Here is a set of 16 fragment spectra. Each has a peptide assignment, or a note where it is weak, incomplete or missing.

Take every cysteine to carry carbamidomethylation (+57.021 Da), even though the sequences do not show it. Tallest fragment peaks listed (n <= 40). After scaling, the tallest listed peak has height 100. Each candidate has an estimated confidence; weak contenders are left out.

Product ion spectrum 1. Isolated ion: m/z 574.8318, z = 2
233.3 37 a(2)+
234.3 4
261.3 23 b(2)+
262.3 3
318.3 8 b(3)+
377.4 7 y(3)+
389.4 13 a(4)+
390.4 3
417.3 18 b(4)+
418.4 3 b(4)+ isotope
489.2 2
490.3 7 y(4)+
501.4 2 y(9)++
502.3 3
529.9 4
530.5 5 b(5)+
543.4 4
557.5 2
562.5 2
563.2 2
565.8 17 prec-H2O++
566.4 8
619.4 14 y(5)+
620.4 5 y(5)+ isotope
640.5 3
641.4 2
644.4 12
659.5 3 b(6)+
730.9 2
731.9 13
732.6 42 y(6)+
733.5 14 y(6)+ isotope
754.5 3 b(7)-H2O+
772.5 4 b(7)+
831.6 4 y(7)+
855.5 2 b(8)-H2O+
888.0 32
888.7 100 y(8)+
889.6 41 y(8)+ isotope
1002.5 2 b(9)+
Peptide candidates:
1) FIGVLELTEK (0.85)
2) FLGVLELTEK (0.15)
I/L variants: identical fragment masses.

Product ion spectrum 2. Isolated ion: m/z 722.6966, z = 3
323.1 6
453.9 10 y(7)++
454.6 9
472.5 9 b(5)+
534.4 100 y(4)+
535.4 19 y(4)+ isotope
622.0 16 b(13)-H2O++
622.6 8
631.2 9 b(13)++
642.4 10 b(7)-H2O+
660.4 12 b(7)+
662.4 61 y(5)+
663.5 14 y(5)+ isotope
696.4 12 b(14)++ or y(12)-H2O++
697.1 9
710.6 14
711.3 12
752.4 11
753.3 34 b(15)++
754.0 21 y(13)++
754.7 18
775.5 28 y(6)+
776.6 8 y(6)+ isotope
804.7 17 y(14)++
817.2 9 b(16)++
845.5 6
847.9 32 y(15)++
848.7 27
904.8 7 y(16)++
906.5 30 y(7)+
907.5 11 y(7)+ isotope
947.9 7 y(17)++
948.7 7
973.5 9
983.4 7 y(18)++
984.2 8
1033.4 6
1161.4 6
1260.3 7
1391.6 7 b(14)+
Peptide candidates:
1) SLASISTPDSSTIMIQPFDR (0.99)

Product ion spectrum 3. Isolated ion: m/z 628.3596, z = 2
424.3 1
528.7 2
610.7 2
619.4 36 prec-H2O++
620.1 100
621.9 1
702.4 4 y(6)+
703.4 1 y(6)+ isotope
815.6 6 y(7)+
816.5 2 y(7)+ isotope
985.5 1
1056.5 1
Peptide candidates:
1) QAAGIIAQEAKR (0.90)

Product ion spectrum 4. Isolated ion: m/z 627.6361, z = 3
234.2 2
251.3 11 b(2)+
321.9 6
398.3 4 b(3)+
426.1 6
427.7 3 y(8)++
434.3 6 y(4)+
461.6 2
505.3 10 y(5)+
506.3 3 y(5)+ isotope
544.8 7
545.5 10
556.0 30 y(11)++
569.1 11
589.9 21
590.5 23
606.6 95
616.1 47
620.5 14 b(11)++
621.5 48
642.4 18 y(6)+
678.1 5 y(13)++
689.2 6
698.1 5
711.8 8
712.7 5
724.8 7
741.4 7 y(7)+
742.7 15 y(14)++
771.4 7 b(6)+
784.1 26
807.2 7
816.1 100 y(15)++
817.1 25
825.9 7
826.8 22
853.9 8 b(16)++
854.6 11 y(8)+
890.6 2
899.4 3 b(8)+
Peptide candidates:
1) LHM(ox)EEDAGKLVHAGSDR (0.99)

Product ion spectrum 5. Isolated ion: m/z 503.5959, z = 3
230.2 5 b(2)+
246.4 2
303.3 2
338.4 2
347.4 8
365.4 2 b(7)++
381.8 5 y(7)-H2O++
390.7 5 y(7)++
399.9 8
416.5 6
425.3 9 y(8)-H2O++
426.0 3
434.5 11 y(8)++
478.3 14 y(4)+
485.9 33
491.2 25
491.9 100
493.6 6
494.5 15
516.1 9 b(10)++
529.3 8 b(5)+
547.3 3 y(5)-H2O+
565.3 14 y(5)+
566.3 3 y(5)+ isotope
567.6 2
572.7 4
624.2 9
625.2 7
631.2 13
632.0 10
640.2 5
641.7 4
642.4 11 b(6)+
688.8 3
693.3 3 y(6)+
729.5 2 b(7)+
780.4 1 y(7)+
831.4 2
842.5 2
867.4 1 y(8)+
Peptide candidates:
1) TQSLVISSQSMTAR (0.99)

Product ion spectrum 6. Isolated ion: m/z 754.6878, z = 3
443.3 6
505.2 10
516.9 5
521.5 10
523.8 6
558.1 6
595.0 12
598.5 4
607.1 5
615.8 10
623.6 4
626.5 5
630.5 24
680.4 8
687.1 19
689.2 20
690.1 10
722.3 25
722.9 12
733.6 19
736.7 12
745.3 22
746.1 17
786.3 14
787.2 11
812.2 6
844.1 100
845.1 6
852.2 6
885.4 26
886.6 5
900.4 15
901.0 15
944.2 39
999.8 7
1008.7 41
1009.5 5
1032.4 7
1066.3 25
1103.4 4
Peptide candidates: no reliable match

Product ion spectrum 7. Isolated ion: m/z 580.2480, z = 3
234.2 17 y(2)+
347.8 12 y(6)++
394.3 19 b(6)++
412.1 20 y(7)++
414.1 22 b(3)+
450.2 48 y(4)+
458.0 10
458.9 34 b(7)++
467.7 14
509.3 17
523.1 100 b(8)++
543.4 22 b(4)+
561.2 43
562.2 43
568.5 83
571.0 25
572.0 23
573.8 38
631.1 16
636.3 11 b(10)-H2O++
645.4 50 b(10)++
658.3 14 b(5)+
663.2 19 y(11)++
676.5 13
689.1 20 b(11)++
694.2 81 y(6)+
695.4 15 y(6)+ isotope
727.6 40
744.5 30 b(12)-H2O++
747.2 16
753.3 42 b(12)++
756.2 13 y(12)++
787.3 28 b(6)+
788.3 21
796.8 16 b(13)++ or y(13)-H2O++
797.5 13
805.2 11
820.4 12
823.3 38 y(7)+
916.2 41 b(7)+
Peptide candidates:
1) KVWEDEEEDESESK (0.99)

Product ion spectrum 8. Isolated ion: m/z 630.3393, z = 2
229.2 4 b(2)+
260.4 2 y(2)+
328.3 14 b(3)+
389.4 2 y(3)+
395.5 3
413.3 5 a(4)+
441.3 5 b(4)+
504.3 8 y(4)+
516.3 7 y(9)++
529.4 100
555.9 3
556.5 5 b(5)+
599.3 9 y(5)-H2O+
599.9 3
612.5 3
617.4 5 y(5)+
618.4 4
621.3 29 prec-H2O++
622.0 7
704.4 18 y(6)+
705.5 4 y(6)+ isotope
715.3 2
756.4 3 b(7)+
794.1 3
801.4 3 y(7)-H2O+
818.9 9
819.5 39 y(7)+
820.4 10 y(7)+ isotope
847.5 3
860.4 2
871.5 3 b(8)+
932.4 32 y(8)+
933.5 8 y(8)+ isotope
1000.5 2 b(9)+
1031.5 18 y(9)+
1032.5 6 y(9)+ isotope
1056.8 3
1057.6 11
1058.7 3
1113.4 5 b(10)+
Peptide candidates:
1) LDVLDSLDEIK (0.99)

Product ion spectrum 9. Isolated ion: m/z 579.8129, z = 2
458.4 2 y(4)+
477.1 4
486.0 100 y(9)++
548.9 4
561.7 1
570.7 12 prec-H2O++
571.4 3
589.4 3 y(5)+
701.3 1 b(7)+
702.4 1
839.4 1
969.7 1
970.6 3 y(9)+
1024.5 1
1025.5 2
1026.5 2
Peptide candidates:
1) TSPNGIMPTLK (0.90)

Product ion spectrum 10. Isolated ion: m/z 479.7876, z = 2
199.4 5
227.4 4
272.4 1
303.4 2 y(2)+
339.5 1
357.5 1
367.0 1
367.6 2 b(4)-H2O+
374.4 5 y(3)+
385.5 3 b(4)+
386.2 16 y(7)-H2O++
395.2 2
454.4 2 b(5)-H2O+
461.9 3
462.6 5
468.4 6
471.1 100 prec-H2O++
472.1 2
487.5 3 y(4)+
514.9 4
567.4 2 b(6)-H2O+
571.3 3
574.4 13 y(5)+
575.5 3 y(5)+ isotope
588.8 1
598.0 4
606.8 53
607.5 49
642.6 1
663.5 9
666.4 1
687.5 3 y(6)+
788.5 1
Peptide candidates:
1) LGTLSLAQR (0.99)

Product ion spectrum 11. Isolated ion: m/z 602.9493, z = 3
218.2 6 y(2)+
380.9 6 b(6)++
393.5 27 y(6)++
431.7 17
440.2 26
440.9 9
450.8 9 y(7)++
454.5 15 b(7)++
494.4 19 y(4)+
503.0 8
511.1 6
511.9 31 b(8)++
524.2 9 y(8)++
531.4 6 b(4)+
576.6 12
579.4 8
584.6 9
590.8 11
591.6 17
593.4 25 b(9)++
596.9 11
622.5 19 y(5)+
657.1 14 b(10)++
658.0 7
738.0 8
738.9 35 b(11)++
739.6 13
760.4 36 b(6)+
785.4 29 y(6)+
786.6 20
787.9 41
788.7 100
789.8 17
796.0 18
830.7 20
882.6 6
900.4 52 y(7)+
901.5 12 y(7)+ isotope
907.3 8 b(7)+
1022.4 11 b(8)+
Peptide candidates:
1) KSEWNDFDYQYIAK (0.99)

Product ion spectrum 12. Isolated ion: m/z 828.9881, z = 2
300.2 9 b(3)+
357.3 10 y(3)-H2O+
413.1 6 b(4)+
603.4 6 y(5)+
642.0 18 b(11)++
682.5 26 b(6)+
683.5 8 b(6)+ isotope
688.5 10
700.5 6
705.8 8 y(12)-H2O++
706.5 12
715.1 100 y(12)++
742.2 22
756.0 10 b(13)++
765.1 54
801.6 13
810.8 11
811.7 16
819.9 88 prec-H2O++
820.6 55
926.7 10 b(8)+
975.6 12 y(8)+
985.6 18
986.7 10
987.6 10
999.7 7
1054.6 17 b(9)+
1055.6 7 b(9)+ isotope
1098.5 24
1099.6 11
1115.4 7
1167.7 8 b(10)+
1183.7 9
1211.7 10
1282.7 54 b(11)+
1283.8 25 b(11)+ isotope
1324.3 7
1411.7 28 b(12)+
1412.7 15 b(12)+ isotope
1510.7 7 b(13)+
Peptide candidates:
1) VEAIIRPFKLDEVK (0.99)

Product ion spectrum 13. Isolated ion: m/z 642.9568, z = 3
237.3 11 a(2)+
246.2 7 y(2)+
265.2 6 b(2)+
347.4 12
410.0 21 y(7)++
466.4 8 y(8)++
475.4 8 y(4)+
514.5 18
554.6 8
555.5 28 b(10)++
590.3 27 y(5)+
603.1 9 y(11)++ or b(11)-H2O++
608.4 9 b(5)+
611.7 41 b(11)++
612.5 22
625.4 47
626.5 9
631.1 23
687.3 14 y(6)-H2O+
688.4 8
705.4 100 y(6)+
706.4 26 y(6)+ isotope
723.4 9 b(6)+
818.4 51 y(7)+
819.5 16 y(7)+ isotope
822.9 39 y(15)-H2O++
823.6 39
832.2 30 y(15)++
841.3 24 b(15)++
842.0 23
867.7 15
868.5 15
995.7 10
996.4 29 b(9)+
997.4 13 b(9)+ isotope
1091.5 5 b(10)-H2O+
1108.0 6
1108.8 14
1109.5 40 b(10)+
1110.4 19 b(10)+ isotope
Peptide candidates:
1) TYDDLDGSEILDDQTAR (0.99)

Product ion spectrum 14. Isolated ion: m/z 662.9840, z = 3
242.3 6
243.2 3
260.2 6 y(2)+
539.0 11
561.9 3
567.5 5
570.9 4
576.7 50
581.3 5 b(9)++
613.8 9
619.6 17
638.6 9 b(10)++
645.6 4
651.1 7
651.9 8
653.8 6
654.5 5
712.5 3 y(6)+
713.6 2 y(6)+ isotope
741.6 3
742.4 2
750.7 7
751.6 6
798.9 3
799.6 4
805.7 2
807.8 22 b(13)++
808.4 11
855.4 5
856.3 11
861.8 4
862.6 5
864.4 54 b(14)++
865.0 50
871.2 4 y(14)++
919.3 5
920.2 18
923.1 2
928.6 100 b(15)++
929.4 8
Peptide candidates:
1) FVDTIHM(ox)WDNPQNIQL (0.98)

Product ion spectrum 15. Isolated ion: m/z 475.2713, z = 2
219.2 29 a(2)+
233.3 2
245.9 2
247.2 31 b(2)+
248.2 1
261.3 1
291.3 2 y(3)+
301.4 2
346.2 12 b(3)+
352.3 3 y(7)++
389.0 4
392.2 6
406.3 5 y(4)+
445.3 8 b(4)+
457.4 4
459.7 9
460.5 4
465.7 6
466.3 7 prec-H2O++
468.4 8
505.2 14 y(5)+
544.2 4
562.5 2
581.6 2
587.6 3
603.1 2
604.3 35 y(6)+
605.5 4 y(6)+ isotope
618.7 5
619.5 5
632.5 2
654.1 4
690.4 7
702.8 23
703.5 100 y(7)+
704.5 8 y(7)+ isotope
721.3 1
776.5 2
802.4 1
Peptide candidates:
1) FVVVVDSGK (0.99)

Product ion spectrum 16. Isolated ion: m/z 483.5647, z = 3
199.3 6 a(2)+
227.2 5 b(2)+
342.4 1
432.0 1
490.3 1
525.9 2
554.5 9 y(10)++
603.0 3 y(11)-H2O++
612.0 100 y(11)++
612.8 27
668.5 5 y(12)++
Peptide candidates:
1) LIDGASEEMRGDR (0.90)

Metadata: The study covers Synechococcus sp. and Picosynechococcus sp. PCC 7002. The protease here was trypsin. Source instrument: Q Exactive HF-X. The fragment scans are low resolution (about ±0.5 m/z).